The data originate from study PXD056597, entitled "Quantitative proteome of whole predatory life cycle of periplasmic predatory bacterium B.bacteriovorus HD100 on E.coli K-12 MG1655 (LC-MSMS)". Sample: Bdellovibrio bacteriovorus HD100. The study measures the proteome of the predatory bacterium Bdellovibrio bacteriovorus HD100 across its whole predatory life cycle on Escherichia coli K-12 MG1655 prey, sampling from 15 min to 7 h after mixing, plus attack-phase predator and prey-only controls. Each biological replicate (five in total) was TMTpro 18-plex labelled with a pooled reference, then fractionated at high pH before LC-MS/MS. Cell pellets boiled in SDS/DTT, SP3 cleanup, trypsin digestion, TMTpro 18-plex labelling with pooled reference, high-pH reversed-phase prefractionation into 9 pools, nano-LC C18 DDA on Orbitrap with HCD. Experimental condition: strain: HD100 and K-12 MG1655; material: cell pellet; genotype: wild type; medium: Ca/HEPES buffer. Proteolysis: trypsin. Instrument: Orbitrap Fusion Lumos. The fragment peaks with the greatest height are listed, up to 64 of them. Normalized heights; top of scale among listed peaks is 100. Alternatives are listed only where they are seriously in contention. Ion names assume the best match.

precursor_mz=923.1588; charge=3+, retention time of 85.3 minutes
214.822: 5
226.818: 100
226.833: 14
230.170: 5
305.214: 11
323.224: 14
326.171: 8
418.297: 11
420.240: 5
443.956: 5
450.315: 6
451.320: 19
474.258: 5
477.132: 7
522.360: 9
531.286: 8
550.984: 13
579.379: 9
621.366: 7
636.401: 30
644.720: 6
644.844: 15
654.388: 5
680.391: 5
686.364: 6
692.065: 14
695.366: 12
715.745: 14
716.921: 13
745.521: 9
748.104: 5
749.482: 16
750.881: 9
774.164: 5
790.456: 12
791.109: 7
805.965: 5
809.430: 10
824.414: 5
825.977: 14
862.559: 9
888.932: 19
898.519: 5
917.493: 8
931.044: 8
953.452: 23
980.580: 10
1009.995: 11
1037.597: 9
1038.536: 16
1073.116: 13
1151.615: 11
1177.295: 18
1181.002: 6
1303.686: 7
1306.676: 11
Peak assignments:
- 451.320: y1+ +K(tmtpro)
- 522.360: y2+ +A
- 579.379: y3+ +G
- 636.401: y4+ +G
- 749.482: y5+ +L
- 862.559: y6+ +L
- 420.240: b1+ +(tmtpro)-D
- 680.391: b3+ +IF
- 809.430: b4+ +E
- 1038.536: b6+ +TQ
- 1151.615: b7+ +I
- 644.844: b8++ +H
- 695.366: b9++ +T
- 824.414: b11++ +EE
- 888.932: b12++ +E
- 953.452: b13++ +E
- 1009.995: b14++ +L
- 686.364: b9-H2O++
- 750.881: b10-H2O++
- 917.493: precursor-NH3+++
- 305.214: intact tag
Shortlist:
  (tmtpro)-DIFETQIHTEEEELLGGAK(tmtpro)	firm, 99%
Molecular formula: C110[13C]14H197N25[15N]4O41 | Monoisotopic mass: 2766.4573 Da | Backbone bonds with an ion: 15 of 18 | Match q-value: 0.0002 | Observed mass: 2766.455 Da